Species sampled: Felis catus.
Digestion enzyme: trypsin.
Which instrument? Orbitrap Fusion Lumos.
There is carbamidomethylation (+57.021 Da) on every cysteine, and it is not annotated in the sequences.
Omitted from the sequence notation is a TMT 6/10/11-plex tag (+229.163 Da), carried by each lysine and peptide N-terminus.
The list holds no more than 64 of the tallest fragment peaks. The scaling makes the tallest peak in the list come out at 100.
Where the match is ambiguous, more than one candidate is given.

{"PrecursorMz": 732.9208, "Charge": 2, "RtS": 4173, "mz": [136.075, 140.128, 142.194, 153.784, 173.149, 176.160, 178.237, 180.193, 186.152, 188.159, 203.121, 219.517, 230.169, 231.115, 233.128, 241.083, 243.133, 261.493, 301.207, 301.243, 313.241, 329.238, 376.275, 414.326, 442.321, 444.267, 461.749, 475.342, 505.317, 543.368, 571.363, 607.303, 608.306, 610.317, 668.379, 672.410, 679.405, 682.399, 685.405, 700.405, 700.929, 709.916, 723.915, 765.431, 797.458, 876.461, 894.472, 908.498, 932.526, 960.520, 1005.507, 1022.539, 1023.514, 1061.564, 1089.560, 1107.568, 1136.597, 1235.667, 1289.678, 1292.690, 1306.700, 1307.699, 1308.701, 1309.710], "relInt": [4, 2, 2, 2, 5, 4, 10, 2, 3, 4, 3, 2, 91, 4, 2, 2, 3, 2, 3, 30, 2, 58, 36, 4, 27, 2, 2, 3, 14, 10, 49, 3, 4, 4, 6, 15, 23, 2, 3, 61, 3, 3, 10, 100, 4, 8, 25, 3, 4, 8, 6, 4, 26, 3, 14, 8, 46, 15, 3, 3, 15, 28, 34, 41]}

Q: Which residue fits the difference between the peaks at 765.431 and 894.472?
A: Here the gap is 129.041, a match for glutamate (E) with its residue mass of 129.043.

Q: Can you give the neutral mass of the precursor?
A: 1463.827 Da, i.e. (m/z − 1.00728) × 2.

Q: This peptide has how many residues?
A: It has 8 residues.

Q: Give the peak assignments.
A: [(136.075, "Imm-Y"), (230.169, "tag ion"), (243.133, "internal LE"), (301.243, "a(1)"), (329.238, "b(1)"), (376.275, "y(1)"), (414.326, "a(2)"), (442.321, "b(2)"), (505.317, "y(2)"), (543.368, "a(3)"), (571.363, "b(3)"), (668.379, "y(3)"), (672.410, "a(4)"), (682.399, "b(4)-H2O"), (700.405, "b(4)"), (723.915, "precursor-H2O++"), (765.431, "y(4)"), (797.458, "b(5)"), (876.461, "y(5)-H2O"), (894.472, "y(5)"), (932.526, "a(6)"), (960.520, "b(6)"), (1005.507, "y(6)-H2O"), (1023.514, "y(6)"), (1061.564, "a(7)"), (1089.560, "b(7)"), (1136.597, "y(7)")]

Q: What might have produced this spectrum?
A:
#1 VLEEPYEK (99%)